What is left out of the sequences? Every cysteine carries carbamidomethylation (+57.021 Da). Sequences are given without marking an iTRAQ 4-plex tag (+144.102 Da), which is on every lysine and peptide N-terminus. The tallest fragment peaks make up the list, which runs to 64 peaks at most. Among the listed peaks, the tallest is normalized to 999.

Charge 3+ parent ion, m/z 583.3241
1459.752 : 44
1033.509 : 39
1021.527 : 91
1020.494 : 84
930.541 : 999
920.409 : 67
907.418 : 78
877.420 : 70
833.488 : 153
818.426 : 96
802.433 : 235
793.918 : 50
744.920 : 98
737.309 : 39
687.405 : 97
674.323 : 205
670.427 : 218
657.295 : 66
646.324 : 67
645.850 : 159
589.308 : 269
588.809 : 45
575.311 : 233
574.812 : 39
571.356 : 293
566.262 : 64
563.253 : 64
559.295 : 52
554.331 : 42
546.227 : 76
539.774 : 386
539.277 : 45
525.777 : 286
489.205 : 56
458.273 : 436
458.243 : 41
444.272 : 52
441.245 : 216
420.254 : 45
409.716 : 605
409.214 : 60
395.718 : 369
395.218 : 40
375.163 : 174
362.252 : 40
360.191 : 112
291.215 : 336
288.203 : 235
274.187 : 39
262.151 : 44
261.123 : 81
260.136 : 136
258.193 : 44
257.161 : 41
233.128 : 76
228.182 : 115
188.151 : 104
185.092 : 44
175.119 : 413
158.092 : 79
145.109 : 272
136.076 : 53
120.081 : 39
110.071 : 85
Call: DDNGKPYVLPSVR - 99%
Modifications: only the fixed ones
Molecular formula: C72[13C]6H126N20[15N]2O23
Calculated mass: 1746.9508 Da
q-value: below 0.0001
Protein: Aspartate aminotransferase, mitochondrial (Got2, P05202)
Protein positions: 69-81
Taxon: Mus musculus
Order taken from the database: P10-S11
What each peak is: 175.119 is y1 +R, 274.187 is y2 +V, 458.273 is y4 +PS, 571.356 is y5 +L, 670.427 is y6 +V, 833.488 is y7 +Y, 930.541 is y8 +P, 687.405 is y11(2+) +NGK, 744.920 is y12(2+) +D, 260.136 is b1 +D, 375.163 is b2 +D, 489.205 is b3 +N, 546.227 is b4 +G, 818.426 is b5 +K, 409.716 is b5(2+), 458.243 is b6(2+) +P, 539.774 is b7(2+) +Y, 589.308 is b8(2+) +V, 645.850 is b9(2+) +L, 158.092 is y1-NH3, 257.161 is y2-NH3, 441.245 is y4-NH3, 554.331 is y5-NH3, 185.092 is int PS, 233.128 is int PY-CO, 261.123 is int PY, 360.191 is int PYV, 444.272 is int NGK, 559.295 is int DNGK, 136.076 is Imm-Y, 145.109 is cleaved tag

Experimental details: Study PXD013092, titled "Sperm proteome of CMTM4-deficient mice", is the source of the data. The sample comes from Mus musculus. Recorded for this sample: material: sperm; itraq mix: Cmtm4 knockout and wild type. The enzyme used for digestion was trypsin. The mass spectrometer used for acquisition was Q Exactive.